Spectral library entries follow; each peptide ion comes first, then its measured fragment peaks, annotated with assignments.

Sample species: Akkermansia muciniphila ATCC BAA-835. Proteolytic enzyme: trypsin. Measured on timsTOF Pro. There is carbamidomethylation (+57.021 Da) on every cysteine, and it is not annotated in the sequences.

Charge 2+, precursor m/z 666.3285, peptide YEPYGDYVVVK
  246.183   2 "y2"
  265.120   8 "a2"
  267.108   1
  293.112   6 "b2"
  318.142   2 "int. PYG"
  360.231   2
  361.186   1
  433.168   3 "int. PYGD"
  435.182   1 "int. GDYV"
  475.247   3
  511.772   2
  596.238   2
  657.321   3 "precursor-H2O++"
  659.316   2
  695.303   8 "int. PYGDYV"
  700.315   3
  718.340   2
  722.405   2 "y6"
  740.404   2
  779.429   12 "y7"
  780.409   3
  794.370   5
  796.373   3
  811.442   1
  832.430   1
  893.436   2
  900.442   4
  942.488   7 "y8"
  972.481   2
  1039.544   100 "y9"
  1063.458   1
  1064.474   2
  1118.549   4
  1227.594   3
  1244.585   3
  1313.618   5
  1330.722   11
  1331.565   33
  1331.640   12 "precursor"
  1334.624   4
Probability correct: 99%

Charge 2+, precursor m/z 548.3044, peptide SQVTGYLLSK
  216.097   20 "b2"
  216.103   16
  234.145   4 "y2"
  298.140   4 "b3-NH3"
  315.167   13 "b3"
  322.136   7 "int. TGY"
  334.175   4 "int. GYL"
  347.227   18 "y3"
  398.201   5 "b4-H2O"
  407.228   3
  416.213   4 "b4"
  421.206   4 "int. VTGY"
  435.222   9 "int. TGYL"
  460.313   9 "y4"
  495.782   5 "y9-H2O++"
  504.250   4
  511.268   3
  520.312   5
  522.258   5
  532.239   6
  534.287   6
  539.285   13
  539.775   3
  598.296   4
  623.377   5 "y5"
  624.352   7
  647.374   8
  680.394   42 "y6"
  738.370   11
  763.428   5 "y7-H2O"
  781.441   100 "y7"
  852.469   7
  880.509   87 "y8"
  991.537   7 "y9-NH3"
  991.570   7
  1031.535   6
  1077.570   29
  1095.520   7
  1095.605   31 "precursor"
  1096.583   11
Probability correct: 99%

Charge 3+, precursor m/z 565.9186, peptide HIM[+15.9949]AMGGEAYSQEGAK
  252.096   8
  275.173   6 "y3"
  368.193   8
  405.234   6
  448.683   4 "b9-H2O++"
  457.692   7 "b9++"
  462.197   5
  469.220   45 "b4"
  491.731   4 "y9++"
  511.161   5
  515.242   8 "y5-NH3"
  517.723   6
  532.267   17 "y5"
  539.221   7 "b10++"
  542.217   4
  560.250   7 "precursor-NH3+++"
  572.260   4
  600.260   29 "b5"
  605.758   7 "y12-NH3++"
  619.300   100 "y6"
  629.277   11
  650.319   5
  657.275   24 "b6"
  689.357   6
  709.688   5
  714.304   45 "b7"
  764.346   8 "y7-H2O"
  770.414   5
  779.346   12 "b8-CH4SO"
  782.336   12
  782.363   82 "y7"
  792.371   9
  815.350   7 "a8"
  843.344   75 "b8"
  853.398   30 "y8"
  855.368   6
  914.375   18 "b9"
  1096.474   9 "y11"
  1132.555   27
  1132.604   32
Probability correct: 95%

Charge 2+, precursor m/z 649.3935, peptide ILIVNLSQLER
  200.186   6
  227.176   21 "b2"
  327.202   6 "int. IVN"
  340.257   34 "b3"
  409.276   3
  411.330   4 "a4"
  417.240   4 "y3"
  430.233   2 "y7++"
  439.326   15 "b4"
  440.286   7 "int. LIVN"
  451.260   4
  508.345   4
  529.299   3
  534.804   11
  536.341   9 "b5-NH3"
  545.300   16 "y4"
  553.367   10 "b5"
  615.311   3 "y5-NH3"
  632.331   63 "y5"
  640.881   3 "precursor-NH3++"
  666.449   9 "b6"
  745.388   9
  745.415   31 "y6"
  778.404   2
  842.430   6 "y7-NH3"
  858.455   4
  859.460   100 "y7"
  940.502   5 "y8-H2O"
  958.527   78 "y8"
  958.574   6
  969.492   6
  972.520   2
  974.527   4
  1053.583   3 "y9-H2O"
  1068.590   3
  1071.611   68 "y9"
  1184.683   22 "y10"
  1281.754   7
  1297.779   53 "precursor"
  1299.723   8
Probability correct: 99%

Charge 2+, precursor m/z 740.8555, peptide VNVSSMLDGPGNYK
  214.121   20 "b2"
  310.175   12 "y2"
  313.188   32 "b3"
  370.163   6
  383.188   8 "b4-NH3"
  400.220   19 "b4"
  451.222   8
  469.242   5 "b5-H2O"
  501.201   8
  560.252   6
  578.293   25 "y5"
  584.254   7
  600.280   14 "b6-H2O"
  601.260   6 "b6-NH3"
  615.278   6
  618.288   22 "b6"
  632.304   6
  633.292   7
  634.307   82 "y12++"
  634.799   9
  714.337   11 "b7-NH3"
  722.839   5
  731.372   22 "b7"
  750.340   82 "y7"
  829.375   5 "b8-NH3"
  846.397   22 "b8"
  863.420   42 "y8"
  958.428   7
  994.460   28 "y9"
  1081.494   17 "y10"
  1082.498   19 "y10 iso1"
  1168.528   40 "y11"
  1381.641   13 "y13"
  1412.665   5
  1444.661   10
  1462.685   50
  1479.747   10
  1479.761   9
  1480.705   100 "precursor"
  1482.651   18
Probability correct: 99%